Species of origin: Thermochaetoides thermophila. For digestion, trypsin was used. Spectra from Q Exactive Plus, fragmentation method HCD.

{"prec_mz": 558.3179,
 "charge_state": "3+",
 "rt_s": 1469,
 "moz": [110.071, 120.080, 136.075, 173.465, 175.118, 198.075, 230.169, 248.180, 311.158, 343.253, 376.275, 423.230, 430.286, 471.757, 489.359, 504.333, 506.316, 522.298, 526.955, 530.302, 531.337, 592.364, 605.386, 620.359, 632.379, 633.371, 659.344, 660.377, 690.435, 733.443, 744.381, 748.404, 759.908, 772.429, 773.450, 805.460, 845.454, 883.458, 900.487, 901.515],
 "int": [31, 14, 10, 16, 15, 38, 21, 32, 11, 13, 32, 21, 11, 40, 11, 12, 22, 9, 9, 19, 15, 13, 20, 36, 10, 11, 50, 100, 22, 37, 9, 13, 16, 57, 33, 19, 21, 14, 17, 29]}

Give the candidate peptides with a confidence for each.
(tmt)-SLTELQIEQNLR - confident, 98%

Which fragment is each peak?
175.118,y1
230.169,cleaved tag
430.286,b2
530.302,y4
531.337,b3
632.379,a4
659.344,y5
660.377,b4
772.429,y6
773.450,b5
883.458,y7-NH3
900.487,y7
901.515,b6

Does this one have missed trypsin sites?
None present.